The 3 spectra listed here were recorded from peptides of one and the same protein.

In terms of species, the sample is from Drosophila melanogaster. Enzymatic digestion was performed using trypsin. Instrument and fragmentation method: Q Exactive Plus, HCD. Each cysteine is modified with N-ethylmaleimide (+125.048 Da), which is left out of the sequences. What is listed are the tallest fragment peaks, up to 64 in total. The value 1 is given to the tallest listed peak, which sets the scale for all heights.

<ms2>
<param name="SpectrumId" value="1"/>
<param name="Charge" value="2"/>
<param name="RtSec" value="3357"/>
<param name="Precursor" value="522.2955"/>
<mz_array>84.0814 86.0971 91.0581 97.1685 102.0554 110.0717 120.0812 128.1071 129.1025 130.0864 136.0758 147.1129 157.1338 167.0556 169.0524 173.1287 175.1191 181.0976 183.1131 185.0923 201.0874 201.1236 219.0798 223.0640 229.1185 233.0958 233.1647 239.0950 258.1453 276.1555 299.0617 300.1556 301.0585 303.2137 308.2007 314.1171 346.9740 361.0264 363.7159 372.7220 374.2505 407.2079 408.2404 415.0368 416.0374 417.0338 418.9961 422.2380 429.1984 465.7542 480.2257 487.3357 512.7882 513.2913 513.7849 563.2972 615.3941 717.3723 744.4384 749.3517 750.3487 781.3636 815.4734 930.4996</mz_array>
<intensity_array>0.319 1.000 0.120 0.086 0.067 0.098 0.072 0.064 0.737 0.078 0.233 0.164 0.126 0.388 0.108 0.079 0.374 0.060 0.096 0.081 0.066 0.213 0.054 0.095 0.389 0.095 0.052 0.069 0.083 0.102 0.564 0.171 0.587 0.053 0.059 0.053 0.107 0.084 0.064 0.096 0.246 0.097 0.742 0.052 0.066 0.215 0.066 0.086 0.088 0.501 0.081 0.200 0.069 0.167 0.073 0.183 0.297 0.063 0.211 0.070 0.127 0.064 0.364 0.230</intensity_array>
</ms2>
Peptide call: LDAEQIAKR (confidence 0.99)
Fragment ions: 86.0971 [immonium L/I]; 408.2404 [y7++]; 465.7542 [y8++]; 229.1185 [b2+]; 175.1191 [y1+]; 815.4734 [y7+]; 84.0814 [immonium K-NH3]; 615.3941 [y5+]; 374.2505 [y3+]; 930.4996 [y8+]; 201.1236 [a2+]; 744.4384 [y6+]; 487.3357 [y4+]; 300.1556 [b3+]; 513.2913 [p-H2O++]; 372.7220 [y6++]; 429.1984 [b4+]; 513.7849 [p-NH3++]; 102.0554 [immonium E]; 201.0874 [internal AE]; 363.7159 [y6-H2O++]; 308.2007 [y5++]; 303.2137 [y2+]

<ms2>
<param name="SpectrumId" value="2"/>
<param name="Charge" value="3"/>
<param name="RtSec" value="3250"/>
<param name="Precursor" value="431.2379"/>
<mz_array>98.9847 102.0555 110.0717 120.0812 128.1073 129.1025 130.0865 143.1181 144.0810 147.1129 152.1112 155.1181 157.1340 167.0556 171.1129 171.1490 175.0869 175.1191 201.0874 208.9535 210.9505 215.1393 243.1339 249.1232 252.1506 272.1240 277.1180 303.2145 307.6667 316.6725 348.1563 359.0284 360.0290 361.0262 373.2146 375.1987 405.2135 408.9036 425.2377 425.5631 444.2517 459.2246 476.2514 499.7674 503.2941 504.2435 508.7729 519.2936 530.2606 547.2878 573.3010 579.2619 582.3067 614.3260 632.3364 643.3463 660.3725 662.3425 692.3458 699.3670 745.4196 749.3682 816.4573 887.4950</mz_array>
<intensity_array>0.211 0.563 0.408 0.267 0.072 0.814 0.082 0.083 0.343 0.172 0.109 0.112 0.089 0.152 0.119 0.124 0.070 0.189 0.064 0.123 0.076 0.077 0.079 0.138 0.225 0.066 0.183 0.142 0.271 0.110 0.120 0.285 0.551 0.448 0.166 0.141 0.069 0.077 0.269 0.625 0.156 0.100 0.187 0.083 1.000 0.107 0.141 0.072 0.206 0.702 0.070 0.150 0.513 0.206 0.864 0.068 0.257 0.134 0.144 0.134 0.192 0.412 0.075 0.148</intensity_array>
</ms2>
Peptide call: KFEAALEAERK (confidence 0.99)
Fragment ions: 503.2941 [y4+]; 632.3364 [y5+]; 129.1025 [y1-H2O+]; 547.2878 [b5+]; 425.5631 [p-NH3+++]; 102.0555 [immonium E]; 582.3067 [y10++]; 307.6667 [y5-H2O++]; 425.2377 [p-H2O+++]; 120.0812 [immonium F]; 660.3725 [b6+]; 252.1506 [y4++]; 614.3260 [y5-H2O+]; 530.2606 [b5-NH3+]; 745.4196 [y6+]; 476.2514 [b4+]; 277.1180 [internal FE]; 147.1129 [y1+]; 373.2146 [y6++]; 444.2517 [y8++]; 887.4950 [y8+]; 303.2145 [y2+]; 508.7729 [y9++]; 249.1232 [internal FE-CO]; 348.1563 [internal FEA]; 316.6725 [y5++]; 152.1112 [y2++]; 459.2246 [b4-NH3+]; 499.7674 [y9-H2O++]; 130.0865 [y1-NH3+]; 243.1339 [internal LE]; 215.1393 [internal LE-CO]; 816.4573 [y7+]; 519.2936 [a5+]; 573.3010 [b10++]; 405.2135 [b3+]; 643.3463 [b6-NH3+]; 272.1240 [internal EAA]; 201.0874 [internal EA]

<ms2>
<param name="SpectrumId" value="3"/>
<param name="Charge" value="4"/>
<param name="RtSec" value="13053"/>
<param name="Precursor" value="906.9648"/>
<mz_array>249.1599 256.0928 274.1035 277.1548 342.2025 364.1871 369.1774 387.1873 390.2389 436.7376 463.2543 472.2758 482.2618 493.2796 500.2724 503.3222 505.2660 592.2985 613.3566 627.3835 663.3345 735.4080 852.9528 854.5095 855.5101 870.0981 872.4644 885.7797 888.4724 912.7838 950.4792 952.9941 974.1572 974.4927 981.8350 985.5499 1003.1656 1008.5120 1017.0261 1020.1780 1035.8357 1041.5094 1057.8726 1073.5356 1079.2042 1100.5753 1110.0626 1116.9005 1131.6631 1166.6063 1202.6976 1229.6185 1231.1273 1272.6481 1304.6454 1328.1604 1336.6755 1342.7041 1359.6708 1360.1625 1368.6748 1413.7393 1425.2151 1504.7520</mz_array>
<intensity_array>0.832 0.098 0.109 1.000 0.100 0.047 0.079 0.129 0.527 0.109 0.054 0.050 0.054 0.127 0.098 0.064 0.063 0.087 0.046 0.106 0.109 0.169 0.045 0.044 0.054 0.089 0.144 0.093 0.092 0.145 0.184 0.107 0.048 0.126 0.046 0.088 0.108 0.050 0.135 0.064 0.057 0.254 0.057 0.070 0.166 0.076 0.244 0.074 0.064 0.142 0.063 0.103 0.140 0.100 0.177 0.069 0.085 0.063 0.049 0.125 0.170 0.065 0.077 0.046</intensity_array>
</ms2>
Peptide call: LYLLDSAIQM[Oxidation]ELWQEAYKAIEDIHGLM[Oxidation]ALSK (confidence 0.99)
Fragment ions: 277.1548 [b2+]; 249.1599 [a2+]; 390.2389 [b3+]; 1041.5094 [y27+++]; 1110.0626 [y19++]; 950.4792 [y24+++]; 1304.6454 [y22++]; 1368.6748 [y23++]; 735.4080 [y7+]; 1079.2042 [y28+++]; 912.7838 [y23+++]; 872.4644 [y8+]; 1166.6063 [y20++]; 1231.1273 [y21++]; 1017.0261 [y18++]; 387.1873 [internal LDSA]; 493.2796 [y9++]; 974.4927 [y25+++ isotope]; 1360.1625 [y23-NH3++]; 274.1035 [internal DSA]; 436.7376 [y8++]; 1003.1656 [y26+++]; 952.9941 [y17++]; 1229.6185 [y11+]; 1272.6481 [y22-CH4SO++]; 342.2025 [internal LLD]; 256.0928 [internal DSA-H2O]; 888.4724 [y16++]; 870.0981 [y22+++]; 985.5499 [y9+]; 1336.6755 [y23-CH4SO++]; 1425.2151 [y24++]; 1100.5753 [y10+]; 1116.9005 [y29+++]; 1413.7393 [y13+]; 503.3222 [b4+]; 505.2660 [internal YLLD]; 1342.7041 [y12+]; 1008.5120 [y18-NH3++]; 1359.6708 [y23-H2O++]; 974.1572 [y25+++]; 852.9528 [y15++]

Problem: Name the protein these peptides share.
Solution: Eukaryotic translation initiation factor 3 subunit A (eIF3a, Q9VN25).

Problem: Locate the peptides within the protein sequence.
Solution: LYLLDSAIQMELWQEAYKAIEDIHGLMALSK (238-268), LDAEQIAKR (667-675), KFEAALEAERK (781-791).

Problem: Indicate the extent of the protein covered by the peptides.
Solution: 51/1140 residues (4%).